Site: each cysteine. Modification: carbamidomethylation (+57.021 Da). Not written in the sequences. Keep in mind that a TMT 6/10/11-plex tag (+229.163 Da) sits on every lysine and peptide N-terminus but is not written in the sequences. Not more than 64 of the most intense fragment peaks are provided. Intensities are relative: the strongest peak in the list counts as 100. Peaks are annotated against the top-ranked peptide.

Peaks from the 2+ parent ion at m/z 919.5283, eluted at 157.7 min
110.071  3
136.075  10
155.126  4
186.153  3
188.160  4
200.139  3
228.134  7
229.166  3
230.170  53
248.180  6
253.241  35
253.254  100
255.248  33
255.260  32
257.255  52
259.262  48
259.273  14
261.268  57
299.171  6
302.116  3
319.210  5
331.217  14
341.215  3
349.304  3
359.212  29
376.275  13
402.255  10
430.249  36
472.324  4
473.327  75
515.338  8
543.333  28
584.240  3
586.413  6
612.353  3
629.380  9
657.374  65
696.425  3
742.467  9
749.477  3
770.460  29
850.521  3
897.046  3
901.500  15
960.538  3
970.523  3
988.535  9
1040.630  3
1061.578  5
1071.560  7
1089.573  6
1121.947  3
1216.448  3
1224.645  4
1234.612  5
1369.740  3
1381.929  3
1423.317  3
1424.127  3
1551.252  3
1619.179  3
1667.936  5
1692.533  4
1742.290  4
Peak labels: 376.275 y1 +K; 473.327 y2 +P; 586.413 y3 +L; 749.477 y4 +Y; 850.521 y5 +T; 359.212 b1 +E; 430.249 b2 +A; 543.333 b3 +L; 657.374 b4 +N; 770.460 b5 +L; 901.500 b6 +M; 988.535 b7 +S; 1089.573 b8 +T; 970.523 b7-H2O; 1071.560 b8-H2O; 331.217 a1; 402.255 a2; 515.338 a3; 629.380 a4; 742.467 a5; 960.538 a7; 1061.578 a8; 299.171 ALN internal; 341.215 LNL internal; 136.075 Imm-Y; 230.170 intact tag
Peptide call: EALNLMSTYLPK
Probability correct: 0.99
Runners-up: none
Molecular formula: C78[13C]8H142N16[15N]2O23S; Theoretical neutral mass: 1837.0425 Da; Matched intensity: 49%; Bond coverage: 11 of 11; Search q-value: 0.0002; From protein: 26S proteasome regulatory subunit N2 (MGAL_10B036886, A0A8B6FQD5); Protein positions: 427-438; Species: Mytilus galloprovincialis; Precursor neutral mass: 1837.042 Da

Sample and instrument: Sample from Mytilus galloprovincialis. Sample conditions: material: oocytes; multiplexed conditions: seawater control, DMSO 1.5 M, ethylene glycol 1.5 M, each cryoprotectant with flash freezing or monitored slow freezing; fraction: 7. Peptides were produced with trypsin as the protease. Acquisition was done on LTQ Orbitrap Elite.